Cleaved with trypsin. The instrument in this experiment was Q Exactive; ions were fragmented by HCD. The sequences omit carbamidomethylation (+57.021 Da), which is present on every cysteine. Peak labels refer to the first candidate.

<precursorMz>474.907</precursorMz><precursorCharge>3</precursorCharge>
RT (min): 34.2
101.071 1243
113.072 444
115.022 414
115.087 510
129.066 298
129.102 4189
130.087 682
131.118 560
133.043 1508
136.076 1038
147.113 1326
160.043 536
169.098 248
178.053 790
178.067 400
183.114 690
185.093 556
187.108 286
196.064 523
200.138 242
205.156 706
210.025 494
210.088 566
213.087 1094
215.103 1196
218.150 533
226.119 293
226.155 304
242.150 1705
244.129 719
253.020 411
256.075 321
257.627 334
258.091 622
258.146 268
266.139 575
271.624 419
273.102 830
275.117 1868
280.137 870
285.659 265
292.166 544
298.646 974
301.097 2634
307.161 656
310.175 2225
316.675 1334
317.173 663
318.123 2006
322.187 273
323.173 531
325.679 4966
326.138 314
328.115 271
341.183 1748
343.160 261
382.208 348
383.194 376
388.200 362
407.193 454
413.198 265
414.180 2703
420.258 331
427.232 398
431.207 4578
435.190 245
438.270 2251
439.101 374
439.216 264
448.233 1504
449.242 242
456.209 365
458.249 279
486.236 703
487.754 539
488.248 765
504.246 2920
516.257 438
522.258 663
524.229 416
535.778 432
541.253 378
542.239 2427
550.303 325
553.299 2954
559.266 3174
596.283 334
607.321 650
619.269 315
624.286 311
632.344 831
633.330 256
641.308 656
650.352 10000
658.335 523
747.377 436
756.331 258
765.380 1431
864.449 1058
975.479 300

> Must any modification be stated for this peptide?
Yes. Mods: citrullination on R2.

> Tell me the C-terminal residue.
It is lysine (K).

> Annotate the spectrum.
147.113 = y1, 310.175 = y2, 438.270 = y3, 553.299 = y4, 650.352 = y5, 325.679 = y5++, 765.380 = y6, 383.194 = y6++, 864.449 = y7, 318.123 = b2, 431.207 = b3, 559.266 = b4, 280.137 = b4++, 658.335 = b5, 129.102 = y1-H2O, 130.087 = y1-NH3, 292.166 = y2-H2O, 420.258 = y3-H2O, 632.344 = y5-H2O, 633.330 = y5-NH3, 316.675 = y5-H2O++, 975.479 = y8-NH3, 487.754 = y8-H2O++, 488.248 = y8-NH3++, 301.097 = b2-NH3, 413.198 = b3-H2O, 414.180 = b3-NH3, 541.253 = b4-H2O, 542.239 = b4-NH3, 271.624 = b4-NH3++, 641.308 = b5-NH3, 756.331 = b6-NH3, 133.043 = a1, 185.093 = int. DP-CO, 187.108 = int. VD-CO, 213.087 = int. DP, 215.103 = int. VD, 242.150 = int. LQ, 244.129 = int. DK, 328.115 = int. DPD, 341.183 = int. PDK, 343.160 = int. QVD, 407.193 = int. DKY, 456.209 = int. DPDK, 504.246 = int. PDKY, 101.071 = imm. Q, 136.076 = imm. Y

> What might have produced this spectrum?
CR(cit)LQVDPDKYK, probability 90%

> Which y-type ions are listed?
y1, y2, y3, y4, y5, y6 and y7.

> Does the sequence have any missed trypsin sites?
Number missed: 1, directly after K9.